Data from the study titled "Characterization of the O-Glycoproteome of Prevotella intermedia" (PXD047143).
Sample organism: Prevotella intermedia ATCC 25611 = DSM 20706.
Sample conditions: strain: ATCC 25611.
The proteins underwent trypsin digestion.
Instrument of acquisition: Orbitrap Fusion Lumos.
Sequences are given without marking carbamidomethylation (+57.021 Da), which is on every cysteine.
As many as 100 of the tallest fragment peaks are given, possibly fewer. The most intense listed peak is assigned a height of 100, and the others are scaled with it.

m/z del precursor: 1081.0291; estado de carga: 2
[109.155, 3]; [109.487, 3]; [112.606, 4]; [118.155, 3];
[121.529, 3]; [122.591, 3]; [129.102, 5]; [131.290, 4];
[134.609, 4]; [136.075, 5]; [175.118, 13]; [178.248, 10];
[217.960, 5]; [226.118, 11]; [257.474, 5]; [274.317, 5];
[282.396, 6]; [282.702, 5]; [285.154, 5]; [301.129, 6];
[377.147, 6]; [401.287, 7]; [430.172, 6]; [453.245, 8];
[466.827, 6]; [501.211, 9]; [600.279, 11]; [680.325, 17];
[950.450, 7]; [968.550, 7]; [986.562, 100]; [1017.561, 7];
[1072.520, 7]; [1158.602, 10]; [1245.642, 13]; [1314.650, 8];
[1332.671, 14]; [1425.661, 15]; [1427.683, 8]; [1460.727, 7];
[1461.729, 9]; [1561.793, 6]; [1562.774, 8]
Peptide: VS(-h2o)GVQM(ox)TQSSGDPGSSSGILIR, probability 35%
Neutral mass: 2160.044 Da
Ions assigned:
986.562 → y10
1332.671 → y14
1245.642 → y13
175.118 → y1
600.279 → b6
226.118 → b3
1158.602 → y12
1461.729 → y15 iso1
453.245 → b5
1460.727 → y15
401.287 → y3
968.550 → y10-H2O
1072.520 → parent-NH3++
377.147 → QM(ox)T internal
1561.793 → y16
285.154 → GVQ internal